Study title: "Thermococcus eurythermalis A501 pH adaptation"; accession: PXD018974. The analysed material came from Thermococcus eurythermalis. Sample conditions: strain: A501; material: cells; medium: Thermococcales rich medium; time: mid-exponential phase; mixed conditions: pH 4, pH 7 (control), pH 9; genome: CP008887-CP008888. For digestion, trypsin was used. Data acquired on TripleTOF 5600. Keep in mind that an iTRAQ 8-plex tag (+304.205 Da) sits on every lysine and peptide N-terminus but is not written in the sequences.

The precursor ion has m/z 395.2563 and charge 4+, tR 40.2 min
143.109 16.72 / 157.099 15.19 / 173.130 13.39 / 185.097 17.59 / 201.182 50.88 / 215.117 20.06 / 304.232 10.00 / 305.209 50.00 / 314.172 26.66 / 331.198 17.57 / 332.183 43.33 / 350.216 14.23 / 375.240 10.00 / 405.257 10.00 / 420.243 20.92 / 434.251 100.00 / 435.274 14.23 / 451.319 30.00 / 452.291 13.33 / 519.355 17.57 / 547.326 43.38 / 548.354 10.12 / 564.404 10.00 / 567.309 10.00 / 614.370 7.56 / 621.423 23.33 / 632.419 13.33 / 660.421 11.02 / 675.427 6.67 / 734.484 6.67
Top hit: ELLPSLGLK
P(correct): 0.99
Precursor mass error: -3.3 ppm
Bonds covered: 7 of 8
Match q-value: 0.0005
Species: Thermococcus eurythermalis
Ion assignments:
143.109 16.72 ? / 157.099 15.19 ? / 173.130 13.39 ? / 185.097 17.59 ? / 201.182 50.88 ? / 215.117 20.06 ? / 304.232 10.00 ? / 305.209 50.00 tag ion / 314.172 26.66 ? / 331.198 17.57 ? / 332.183 43.33 ? / 350.216 14.23 ? / 375.240 10.00 ? / 405.257 10.00 ? / 420.243 20.92 ? / 434.251 100.00 b1 / 435.274 14.23 ? / 451.319 30.00 y1 / 452.291 13.33 ? / 519.355 17.57 a2 / 547.326 43.38 b2 / 548.354 10.12 ? / 564.404 10.00 y2 / 567.309 10.00 ? / 614.370 7.56 ? / 621.423 23.33 y3 / 632.419 13.33 a3 / 660.421 11.02 b3 / 675.427 6.67 ? / 734.484 6.67 y4